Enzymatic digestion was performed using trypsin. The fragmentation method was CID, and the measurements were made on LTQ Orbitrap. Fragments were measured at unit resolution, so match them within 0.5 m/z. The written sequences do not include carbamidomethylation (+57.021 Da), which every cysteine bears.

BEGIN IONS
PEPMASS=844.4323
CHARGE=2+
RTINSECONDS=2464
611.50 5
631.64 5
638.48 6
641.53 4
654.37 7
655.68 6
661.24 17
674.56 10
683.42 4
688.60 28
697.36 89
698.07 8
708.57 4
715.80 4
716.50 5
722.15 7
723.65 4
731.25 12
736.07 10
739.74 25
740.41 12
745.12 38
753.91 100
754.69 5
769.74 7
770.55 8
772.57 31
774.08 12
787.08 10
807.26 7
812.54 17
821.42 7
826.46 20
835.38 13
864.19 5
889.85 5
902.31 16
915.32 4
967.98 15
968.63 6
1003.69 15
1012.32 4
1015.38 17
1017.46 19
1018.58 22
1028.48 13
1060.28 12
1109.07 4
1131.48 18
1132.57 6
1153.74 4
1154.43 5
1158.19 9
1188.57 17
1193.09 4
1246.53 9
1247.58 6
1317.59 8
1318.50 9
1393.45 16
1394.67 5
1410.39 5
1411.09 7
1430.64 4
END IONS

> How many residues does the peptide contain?
15 residues in total.

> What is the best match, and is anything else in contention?
1. TGVIEGNPLHIDM[Oxidation]LY - 90%

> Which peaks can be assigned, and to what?
- b7-NH3, 654.37
- b13++, 697.36
- y12++, 715.80
- b14++, 753.91
- y6, 807.26
- parent-H2O++, 835.38
- y7-H2O, 902.31
- y8, 1017.46
- b10, 1018.58
- y9 or b11, 1131.48
- y10, 1188.57
- b12, 1246.53
- b12 isotope, 1247.58
- y11, 1317.59
- b13, 1393.45
- y12, 1430.64